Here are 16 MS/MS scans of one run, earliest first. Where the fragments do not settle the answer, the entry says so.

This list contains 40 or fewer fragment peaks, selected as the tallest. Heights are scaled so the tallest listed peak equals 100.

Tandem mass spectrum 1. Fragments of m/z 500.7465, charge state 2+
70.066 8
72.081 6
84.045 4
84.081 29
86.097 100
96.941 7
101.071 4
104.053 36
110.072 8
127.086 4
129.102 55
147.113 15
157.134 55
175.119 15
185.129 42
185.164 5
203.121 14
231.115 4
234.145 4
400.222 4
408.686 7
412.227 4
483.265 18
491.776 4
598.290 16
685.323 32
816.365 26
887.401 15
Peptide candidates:
  LAMSN(deam)AHQK | 99%
Chemical formula: C41H69N13O14S
Theoretical neutral mass: 999.4808 Da
Explained intensity: 86%
From protein: Heat shock protein 83 (Gp93, Q9VAY2)
Species: Drosophila melanogaster
Ion assignments: imm Q-NH3 at 84.05; imm K-NH3 at 84.08; imm L/I at 86.10; imm Q at 101.07; imm M at 104.05; imm H at 110.07; y1-H2O at 129.10; y1 at 147.11; a2 at 157.13; b2 at 185.13; y7^2+ at 408.69; y3 at 412.23; y4 at 483.27; y5 at 598.29; y6 at 685.32; y7 at 816.37; y8 at 887.40

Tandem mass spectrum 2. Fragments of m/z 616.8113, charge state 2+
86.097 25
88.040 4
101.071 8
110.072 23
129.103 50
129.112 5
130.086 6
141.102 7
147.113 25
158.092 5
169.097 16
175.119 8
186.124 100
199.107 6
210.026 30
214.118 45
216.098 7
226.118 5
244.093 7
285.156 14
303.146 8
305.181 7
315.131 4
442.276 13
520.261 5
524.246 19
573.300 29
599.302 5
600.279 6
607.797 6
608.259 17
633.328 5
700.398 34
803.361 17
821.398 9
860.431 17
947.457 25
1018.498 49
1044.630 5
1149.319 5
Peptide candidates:
  NVASC(cam)PNAIASK via the M+1 peak | 99%
Chemical formula: C50H86N16O18S
Theoretical neutral mass: 1230.6027 Da
Explained intensity: 59%
From protein: NAD(+) hydrolase sarm1 (Sarm, Q6IDD9)
Species: Drosophila melanogaster
Ion assignments: imm L/I at 86.10; y1-H2O at 129.10; y1-NH3 at 130.09; y1 at 147.11; a2 at 186.12; b2 at 214.12; b3 at 285.16; y3 at 305.18; prec-NH3^2+ at 607.80; y7 at 700.40; y8 at 860.43; y9 at 947.46; y10 at 1018.50

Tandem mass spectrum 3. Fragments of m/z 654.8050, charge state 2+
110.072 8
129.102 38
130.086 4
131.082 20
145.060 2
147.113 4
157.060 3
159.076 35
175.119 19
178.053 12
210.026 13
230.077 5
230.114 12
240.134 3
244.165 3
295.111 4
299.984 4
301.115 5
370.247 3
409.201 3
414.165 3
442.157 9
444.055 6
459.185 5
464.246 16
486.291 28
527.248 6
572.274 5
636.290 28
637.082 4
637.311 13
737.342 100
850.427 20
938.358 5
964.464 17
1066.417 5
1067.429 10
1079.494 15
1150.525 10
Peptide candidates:
  SAAN(deam)NITGDTTSR | 95%
Chemical formula: C50H85N17O24
Theoretical neutral mass: 1307.5953 Da
Explained intensity: 64%
From protein: SAXO downstream of blistered (Sdb, A1Z9M5)
Species: Drosophila melanogaster
Ion assignments: a2 at 131.08; b2 at 159.08; y1 at 175.12; internal N(deam)N at 230.08; b3 at 230.11; internal AN(deam)N at 301.12; b5-NH3 at 442.16; b5 at 459.19; y4 at 464.25; b6 at 572.27; y6 at 636.29; y7 at 737.34; y8 at 850.43; y9 at 964.46; y10 at 1079.49; y11 at 1150.53

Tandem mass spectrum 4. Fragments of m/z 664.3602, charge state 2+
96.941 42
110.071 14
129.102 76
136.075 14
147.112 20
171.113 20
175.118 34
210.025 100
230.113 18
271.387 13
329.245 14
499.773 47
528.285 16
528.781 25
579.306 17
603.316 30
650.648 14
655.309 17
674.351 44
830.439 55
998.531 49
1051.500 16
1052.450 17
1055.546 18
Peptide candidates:
  GLTGPAGVAGAKGDR via the M+1 peak | 99%
Chemical formula: C55H95N19O19
Theoretical neutral mass: 1325.7052 Da
Explained intensity: 46%
Ion assignments: b2 at 171.11; y1 at 175.12; y11^2+ at 499.77; y12^2+ at 528.29; y12^2+ isotope at 528.78; y6 at 603.32; y7 at 674.35; y9 at 830.44; y11 at 998.53; y12 at 1055.55

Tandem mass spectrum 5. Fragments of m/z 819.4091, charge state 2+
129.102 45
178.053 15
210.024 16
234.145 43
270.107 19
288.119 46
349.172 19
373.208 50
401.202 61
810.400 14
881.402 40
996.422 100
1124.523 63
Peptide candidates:
  ATDILKN(deam)GESMKDSK | 90%
Chemical formula: C67H116N18O27S
Theoretical neutral mass: 1636.7978 Da
Explained intensity: 94%
From protein: Eukaryotic translation initiation factor 3 subunit E (eIF3e, O77410)
Species: Drosophila melanogaster
Ion assignments: y1-H2O at 129.10; y2 at 234.15; b3-H2O at 270.11; b3 at 288.12; y3 at 349.17; a4 at 373.21; b4 at 401.20; prec-H2O^2+ at 810.40; y8 at 881.40; y9 at 996.42; y10 at 1124.52

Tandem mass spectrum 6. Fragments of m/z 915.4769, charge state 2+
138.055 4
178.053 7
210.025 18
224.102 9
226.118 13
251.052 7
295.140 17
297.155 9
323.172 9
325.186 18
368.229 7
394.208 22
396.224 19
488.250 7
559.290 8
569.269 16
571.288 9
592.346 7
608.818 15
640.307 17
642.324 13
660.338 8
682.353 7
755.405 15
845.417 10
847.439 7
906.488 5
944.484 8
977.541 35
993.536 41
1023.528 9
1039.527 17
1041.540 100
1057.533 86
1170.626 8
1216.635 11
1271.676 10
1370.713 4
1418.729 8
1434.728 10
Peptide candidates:
  APQVYTIP(ox)PPKEQM(ox)AK | 35%
Ion assignments: b3 at 297.16; internal PQV at 325.19; a4 at 368.23; b4 at 396.22; internal PQVY at 488.25; b5 at 559.29; b6-H2O at 642.32; b6 at 660.34; b7-H2O at 755.41; y7 at 847.44; prec-H2O^2+ at 906.49; y8 at 944.48; y9-CH4SO at 993.54; y9-H2O at 1039.53; y9 at 1057.53; y10 at 1170.63; y11 at 1271.68; y12 at 1434.73

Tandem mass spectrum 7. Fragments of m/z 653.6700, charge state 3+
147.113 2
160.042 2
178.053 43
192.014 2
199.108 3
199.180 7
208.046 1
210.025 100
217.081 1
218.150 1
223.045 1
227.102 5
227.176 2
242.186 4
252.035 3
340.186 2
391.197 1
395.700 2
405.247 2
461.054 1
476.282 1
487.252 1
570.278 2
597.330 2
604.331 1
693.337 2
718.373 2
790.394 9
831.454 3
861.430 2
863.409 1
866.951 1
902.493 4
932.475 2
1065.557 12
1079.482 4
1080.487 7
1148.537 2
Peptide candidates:
  PELTEIKSEAAPSTSAEAK | 90%
Chemical formula: C83H139N21O33
Theoretical neutral mass: 1957.9844 Da
Explained intensity: 14%
From protein: Nascent polypeptide-associated complex subunit alpha (Nacalpha, Q94518)
Species: Drosophila melanogaster
Ion assignments: y1 at 147.11; a2 at 199.11; y2 at 218.15; b2 at 227.10; b3 at 340.19; y8^2+ at 395.70; y5-H2O at 487.25; b5 at 570.28; y7 at 693.34; y8 at 790.39; y9 at 861.43; y17^2+ at 866.95; y10 at 932.48; y12 at 1148.54

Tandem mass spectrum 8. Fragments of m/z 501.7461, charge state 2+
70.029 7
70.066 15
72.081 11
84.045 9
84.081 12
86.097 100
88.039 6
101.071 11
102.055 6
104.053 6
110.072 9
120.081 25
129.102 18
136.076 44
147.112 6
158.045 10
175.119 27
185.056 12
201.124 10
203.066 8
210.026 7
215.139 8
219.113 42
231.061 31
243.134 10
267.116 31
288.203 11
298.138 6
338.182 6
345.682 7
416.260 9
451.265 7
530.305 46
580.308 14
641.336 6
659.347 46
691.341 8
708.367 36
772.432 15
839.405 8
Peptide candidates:
  N(deam)DLENQLR | 98%
Chemical formula: C40H67N13O17
Theoretical neutral mass: 1001.4778 Da
Explained intensity: 49%
Ion assignments: imm E-H2O at 84.05; imm L/I at 86.10; a1 at 88.04; imm Q at 101.07; imm E at 102.06; y1 at 175.12; a2 at 203.07; internal LE-CO at 215.14; b2 at 231.06; internal LE at 243.13; y2 at 288.20; y3 at 416.26; y4 at 530.31; y5-H2O at 641.34; y5 at 659.35; y6 at 772.43

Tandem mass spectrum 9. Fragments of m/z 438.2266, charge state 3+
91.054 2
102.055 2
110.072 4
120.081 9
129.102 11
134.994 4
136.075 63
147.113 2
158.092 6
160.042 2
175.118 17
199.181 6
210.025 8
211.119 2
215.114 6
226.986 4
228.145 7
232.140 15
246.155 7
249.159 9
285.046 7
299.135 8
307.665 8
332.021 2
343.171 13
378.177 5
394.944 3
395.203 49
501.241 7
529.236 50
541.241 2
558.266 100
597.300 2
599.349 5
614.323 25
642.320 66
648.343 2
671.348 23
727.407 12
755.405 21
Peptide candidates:
  ARN(deam)GELLYYGR | 99%
Chemical formula: C58H89N17O18
Theoretical neutral mass: 1311.6571 Da
Explained intensity: 82%
Ion assignments: imm E at 102.06; imm Y at 136.08; y1-NH3 at 158.09; y1 at 175.12; b2-NH3 at 211.12; y2-NH3 at 215.11; b2 at 228.15; y2 at 232.14; b3 at 343.17; y3-NH3 at 378.18; y3 at 395.20; a5 at 501.24; b5 at 529.24; y4-NH3 at 541.24; y4 at 558.27; a6 at 614.32; b6 at 642.32; y5 at 671.35; a7 at 727.41; b7 at 755.41

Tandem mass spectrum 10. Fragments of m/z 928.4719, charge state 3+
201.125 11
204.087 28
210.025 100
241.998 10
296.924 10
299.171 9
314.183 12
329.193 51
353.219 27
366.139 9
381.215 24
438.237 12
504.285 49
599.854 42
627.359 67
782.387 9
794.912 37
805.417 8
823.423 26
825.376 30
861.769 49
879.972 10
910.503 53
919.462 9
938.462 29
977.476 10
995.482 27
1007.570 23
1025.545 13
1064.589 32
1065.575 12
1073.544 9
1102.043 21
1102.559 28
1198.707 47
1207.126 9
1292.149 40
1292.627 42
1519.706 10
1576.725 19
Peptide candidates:
  SLP(ox)GPIGSQGDIGPP(ox)GEQGPP(ox)GLP(ox)GKPGR | 35%
Ion assignments: b2 at 201.13; internal P(ox)GK at 299.17; y6^2+ at 314.18; y3 at 329.19; internal LP(ox)GP at 381.22; internal P(ox)GPIG at 438.24; y10^2+ at 504.29; y6 at 627.36; y16^2+ at 794.91; y17^2+ at 823.42; y27^3+ at 861.77; y18^2+ at 879.97; y9 at 910.50; y10 at 1007.57; y11 at 1064.59; y22^2+ at 1073.54; y23^2+ at 1102.04; y25^2+ at 1207.13; y27^2+ at 1292.15

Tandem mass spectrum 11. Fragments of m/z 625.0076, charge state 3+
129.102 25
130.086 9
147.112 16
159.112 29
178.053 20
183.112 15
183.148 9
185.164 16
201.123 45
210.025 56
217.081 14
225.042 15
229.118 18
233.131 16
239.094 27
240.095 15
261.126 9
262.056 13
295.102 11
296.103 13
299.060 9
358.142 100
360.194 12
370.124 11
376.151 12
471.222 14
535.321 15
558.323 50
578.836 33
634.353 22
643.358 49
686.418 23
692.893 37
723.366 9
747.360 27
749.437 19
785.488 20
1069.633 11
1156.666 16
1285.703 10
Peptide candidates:
  LGGGSTNEDTILSPRQVK via the M+1 peak | 55%
  LM(ox)DLALKLERQYAHR | 10%
Ion assignments for the first candidate: y1-H2O at 129.10; y1-NH3 at 130.09; y1 at 147.11; y10^2+ at 578.84; y11-H2O^2+ at 634.35; y11^2+ at 643.36; y10 at 1156.67; y11 at 1285.70

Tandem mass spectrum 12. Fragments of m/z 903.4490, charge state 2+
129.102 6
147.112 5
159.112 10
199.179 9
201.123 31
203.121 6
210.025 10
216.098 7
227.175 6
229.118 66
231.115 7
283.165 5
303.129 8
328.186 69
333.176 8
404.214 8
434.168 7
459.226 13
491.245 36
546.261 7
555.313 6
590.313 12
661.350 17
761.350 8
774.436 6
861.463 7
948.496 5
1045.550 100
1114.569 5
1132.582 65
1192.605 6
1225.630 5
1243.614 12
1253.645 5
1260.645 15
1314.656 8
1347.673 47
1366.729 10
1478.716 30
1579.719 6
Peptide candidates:
  LIAEDVQDRNVLC(cam)NF | 40%
Ion assignments: a2 at 199.18; b2 at 227.18; b11 at 1253.65; b12 at 1366.73; y13 at 1579.72

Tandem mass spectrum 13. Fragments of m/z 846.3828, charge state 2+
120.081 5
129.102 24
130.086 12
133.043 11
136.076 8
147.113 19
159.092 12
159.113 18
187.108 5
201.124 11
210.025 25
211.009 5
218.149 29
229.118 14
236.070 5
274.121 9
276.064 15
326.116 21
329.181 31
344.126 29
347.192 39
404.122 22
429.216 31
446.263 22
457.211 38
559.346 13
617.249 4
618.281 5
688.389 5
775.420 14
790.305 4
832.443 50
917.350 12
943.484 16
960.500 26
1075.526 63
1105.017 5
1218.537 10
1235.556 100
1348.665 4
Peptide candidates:
  C(pyrocam)SLIC(cam)DQGSELVEAK | 70%
Ion assignments: y1-H2O at 129.10; y1-NH3 at 130.09; imm C(cam) at 133.04; y1 at 147.11; y2-NH3 at 201.12; y2 at 218.15; internal VE at 229.12; internal IC(cam) at 274.12; internal C(cam)D at 276.06; b3-H2O at 326.12; y3-H2O at 329.18; b3 at 344.13; y3 at 347.19; internal C(cam)DQ at 404.12; a4 at 429.22; y4 at 446.26; b4 at 457.21; y5 at 559.35; b5 at 617.25; y11^2+ at 618.28; y6 at 688.39; y7 at 775.42; y8 at 832.44; b8 at 917.35; y9-NH3 at 943.48; y9 at 960.50; y10 at 1075.53; y11-NH3 at 1218.54; y11 at 1235.56

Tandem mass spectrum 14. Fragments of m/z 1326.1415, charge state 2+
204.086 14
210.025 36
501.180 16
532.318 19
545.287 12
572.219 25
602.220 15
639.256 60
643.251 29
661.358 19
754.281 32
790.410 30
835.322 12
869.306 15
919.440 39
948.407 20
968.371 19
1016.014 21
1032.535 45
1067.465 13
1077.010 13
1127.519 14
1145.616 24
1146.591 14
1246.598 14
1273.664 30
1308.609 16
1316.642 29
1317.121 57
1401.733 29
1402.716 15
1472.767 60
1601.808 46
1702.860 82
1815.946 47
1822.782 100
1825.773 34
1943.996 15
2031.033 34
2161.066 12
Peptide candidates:
  SASNMESQLTEAQQLLEEETRQK via the M+1 peak | 99%
Chemical formula: C107H180N32O44S
Theoretical neutral mass: 2649.2552 Da
Explained intensity: 56%
Ion assignments: y4 at 532.32; b6-H2O at 602.22; y5 at 661.36; y6 at 790.41; b8 at 835.32; y7 at 919.44; b9 at 948.41; y17^2+ at 1016.01; y8 at 1032.54; y9 at 1145.62; y21^2+ at 1246.60; y10 at 1273.66; prec-NH3^2+ at 1317.12; y11 at 1401.73; y12 at 1472.77; y13 at 1601.81; y14 at 1702.86; y15 at 1815.95; y16 at 1944.00; y17 at 2031.03

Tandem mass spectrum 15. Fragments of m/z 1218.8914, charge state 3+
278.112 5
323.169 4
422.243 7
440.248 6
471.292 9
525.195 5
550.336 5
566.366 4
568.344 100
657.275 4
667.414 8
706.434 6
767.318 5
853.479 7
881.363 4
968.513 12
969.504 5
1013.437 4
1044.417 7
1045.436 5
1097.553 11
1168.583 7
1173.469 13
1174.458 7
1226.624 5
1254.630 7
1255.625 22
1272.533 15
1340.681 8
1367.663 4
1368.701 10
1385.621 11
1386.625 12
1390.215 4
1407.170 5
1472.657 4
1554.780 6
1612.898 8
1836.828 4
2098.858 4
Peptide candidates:
  EEHELENYEVLSGYNYEWLSAEN(deam)GEVPPGAVK via the M+2 peak | 90%
Chemical formula: C163H234N38O58
Theoretical neutral mass: 3651.6529 Da
Explained intensity: 75%
From protein: LP03183p (CG32633-RA, D9PTS0)
Species: Drosophila melanogaster
Ion assignments: internal NY at 278.11; internal PPGA at 323.17; internal PPGAV at 422.24; y5 at 471.29; b4 at 525.20; y6 at 568.34; y7 at 667.41; b6 at 767.32; y9 at 853.48; b7 at 881.36; y10 at 968.51; b8 at 1044.42; y11 at 1097.55; y12 at 1168.58; b9 at 1173.47; y13 at 1255.63; b10 at 1272.53; y14 at 1368.70; b11 at 1385.62; b11 isotope at 1386.63; b12 at 1472.66; y15 at 1554.78

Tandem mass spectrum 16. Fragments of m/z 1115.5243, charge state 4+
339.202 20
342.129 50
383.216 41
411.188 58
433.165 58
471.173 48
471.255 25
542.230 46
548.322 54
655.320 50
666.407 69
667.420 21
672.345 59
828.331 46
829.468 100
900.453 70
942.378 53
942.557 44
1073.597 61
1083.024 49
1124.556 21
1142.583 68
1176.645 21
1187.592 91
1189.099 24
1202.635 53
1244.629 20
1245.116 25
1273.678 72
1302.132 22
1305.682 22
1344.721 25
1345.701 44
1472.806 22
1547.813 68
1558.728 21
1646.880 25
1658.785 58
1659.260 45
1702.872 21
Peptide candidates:
  QALDMILDLEPEDELEDN(deam)PLQSDMTEQAAEMLYGLIHAR via the M+1 peak | 40%
  QALDMILDLEPEDELEDNPLQSDMTEQAAEMLYGLIHAR via the M+2 peak | 25%
  QALDMILDLEPEDELEDNPLESDMTEQAAEMLYGLIHAR via the M+1 peak | 20%
Ion assignments for the first candidate: internal PLQ at 339.20; internal PED at 342.13; y3 at 383.22; b4-NH3 at 411.19; internal EPED at 471.17; b5-NH3 at 542.23; b6-NH3 at 655.32; y6 at 666.41; b6 at 672.35; y7 at 829.47; b8 at 900.45; y8 at 942.56; y9 at 1073.60; b10-H2O at 1124.56; b10 at 1142.58; y21^2+ at 1187.59; y10 at 1202.64; y22^2+ at 1245.12; y11 at 1273.68; y12 at 1344.72; y29^2+ at 1658.79; y15 at 1702.87

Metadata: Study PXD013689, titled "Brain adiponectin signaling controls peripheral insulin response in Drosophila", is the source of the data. Species of origin: Drosophila melanogaster. Co-immunoprecipitation mass spectrometry was used to find endogenous interactors of the Drosophila adiponectin receptor (AdipoR). Myc-tagged AdipoR was pulled down with anti-Myc beads from larvae that express it ubiquitously. Wild-type larvae and larvae expressing an unrelated Myc-tagged seven-pass membrane protein (Smo-myc) served as negative controls, and co-expression with human adiponectin served as a positive control, each in triplicate. Digestion: trypsin. MS used: Q Exactive.